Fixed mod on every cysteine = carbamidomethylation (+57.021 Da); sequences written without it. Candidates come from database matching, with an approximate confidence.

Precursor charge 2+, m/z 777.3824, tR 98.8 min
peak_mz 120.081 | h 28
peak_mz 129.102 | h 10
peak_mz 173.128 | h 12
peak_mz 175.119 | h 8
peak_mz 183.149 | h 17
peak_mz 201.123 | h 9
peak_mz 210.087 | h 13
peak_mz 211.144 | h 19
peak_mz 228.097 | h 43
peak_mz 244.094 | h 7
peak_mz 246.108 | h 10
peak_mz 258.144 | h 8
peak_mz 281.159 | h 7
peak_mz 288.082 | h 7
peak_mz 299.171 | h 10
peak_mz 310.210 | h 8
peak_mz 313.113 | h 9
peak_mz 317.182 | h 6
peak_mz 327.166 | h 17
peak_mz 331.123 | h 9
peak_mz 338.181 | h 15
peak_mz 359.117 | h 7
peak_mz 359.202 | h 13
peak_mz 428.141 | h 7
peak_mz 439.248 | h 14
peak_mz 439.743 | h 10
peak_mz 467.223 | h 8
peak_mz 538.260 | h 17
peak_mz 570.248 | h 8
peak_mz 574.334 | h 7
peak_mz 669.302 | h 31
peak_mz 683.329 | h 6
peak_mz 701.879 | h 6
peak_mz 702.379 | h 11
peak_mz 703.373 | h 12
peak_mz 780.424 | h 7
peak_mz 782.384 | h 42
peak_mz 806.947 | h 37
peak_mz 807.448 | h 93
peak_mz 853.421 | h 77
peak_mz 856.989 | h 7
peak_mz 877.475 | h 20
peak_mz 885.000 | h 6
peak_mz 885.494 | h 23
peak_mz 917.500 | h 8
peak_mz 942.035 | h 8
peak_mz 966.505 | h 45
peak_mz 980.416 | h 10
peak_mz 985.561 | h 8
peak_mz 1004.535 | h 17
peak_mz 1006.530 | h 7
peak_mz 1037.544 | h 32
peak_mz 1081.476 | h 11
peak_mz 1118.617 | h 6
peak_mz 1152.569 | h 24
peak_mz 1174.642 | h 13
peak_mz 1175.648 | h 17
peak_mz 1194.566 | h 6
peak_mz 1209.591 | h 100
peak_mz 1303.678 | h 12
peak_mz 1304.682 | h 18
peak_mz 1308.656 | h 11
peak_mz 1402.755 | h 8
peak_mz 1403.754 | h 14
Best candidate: GSTVGDALALMAEYR, 99%
Mods: none
Molecular formula: C66H108N18O23S
Calculated monoisotopic mass: 1552.7555 Da
Precursor error: -3.4 ppm
Explained intensity: 48%
From protein: Inosine-5'-monophosphate dehydrogenase (guaB, A0A139LT80)
Neutral mass: 1552.750 Da
Peaks accounted for:
* 1209.591 = y11
* 853.421 = y7
* 966.505 = y8
* 228.097 = b3-H2O
* 782.384 = y6
* 1037.544 = y9
* 669.302 = y5
* 1152.569 = y10
* 327.166 = b4-H2O
* 538.260 = y4
* 338.181 = y2
* 173.128 = TV-CO internal
* 1308.656 = y12
* 246.108 = b3
* 201.123 = TV internal
* 467.223 = y3
* 258.144 = TVG internal
* 175.119 = y1
* 570.248 = b7-H2O
* 244.094 = GDA internal
* 683.329 = b8-H2O

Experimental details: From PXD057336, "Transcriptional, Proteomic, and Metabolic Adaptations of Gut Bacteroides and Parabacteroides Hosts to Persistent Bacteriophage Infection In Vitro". Digested with trypsin. The peptide ions were fragmented by HCD; the mass spectrometer was Orbitrap Exploris 480.